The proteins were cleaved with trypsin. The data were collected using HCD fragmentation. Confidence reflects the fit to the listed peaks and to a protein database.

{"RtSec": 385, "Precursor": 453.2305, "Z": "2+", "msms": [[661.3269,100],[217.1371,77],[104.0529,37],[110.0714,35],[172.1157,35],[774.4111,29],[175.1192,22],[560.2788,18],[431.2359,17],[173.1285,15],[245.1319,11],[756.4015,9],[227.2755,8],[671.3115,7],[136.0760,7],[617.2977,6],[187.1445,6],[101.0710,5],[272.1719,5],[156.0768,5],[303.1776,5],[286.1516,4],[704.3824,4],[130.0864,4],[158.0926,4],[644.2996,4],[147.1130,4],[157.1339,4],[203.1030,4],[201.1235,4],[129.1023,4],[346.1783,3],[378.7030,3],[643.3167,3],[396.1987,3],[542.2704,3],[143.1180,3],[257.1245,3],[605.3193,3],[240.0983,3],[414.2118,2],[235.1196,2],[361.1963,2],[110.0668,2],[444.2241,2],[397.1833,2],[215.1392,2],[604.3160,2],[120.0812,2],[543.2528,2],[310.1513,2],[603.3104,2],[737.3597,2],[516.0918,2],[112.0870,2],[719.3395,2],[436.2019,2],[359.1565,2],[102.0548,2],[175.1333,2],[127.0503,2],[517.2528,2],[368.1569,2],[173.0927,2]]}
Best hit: MLTEQQR
Posterior probability: 0.99
PTMs: none | Molecular formula: C36H64N12O13S | Monoisotopic mass: 904.4437 Da | Mass error: +3.1 ppm | Matched intensity: 66% | Bond coverage: 6 of 6 | Measured neutral mass: 904.446 Da | Order not shown by the fragments: none
Peak annotations: [(175.1192, "y1"), (303.1776, "y2"), (431.2359, "y3"), (560.2788, "y4"), (661.3269, "y5"), (774.4111, "y6"), (245.1319, "b2"), (346.1783, "b3"), (158.0926, "y1-NH3"), (286.1516, "y2-NH3"), (414.2118, "y3-NH3"), (542.2704, "y4-H2O"), (543.2528, "y4-NH3"), (643.3167, "y5-H2O"), (644.2996, "y5-NH3"), (756.4015, "y6-H2O"), (378.7030, "y6-H2O++"), (217.1371, "a2"), (444.2241, "precursor-H2O++"), (187.1445, "internal LT-CO"), (215.1392, "internal LT"), (257.1245, "internal QQ"), (359.1565, "internal TEQ"), (101.0710, "imm Q"), (102.0548, "imm E"), (104.0529, "imm M"), (112.0870, "imm R-NH3")]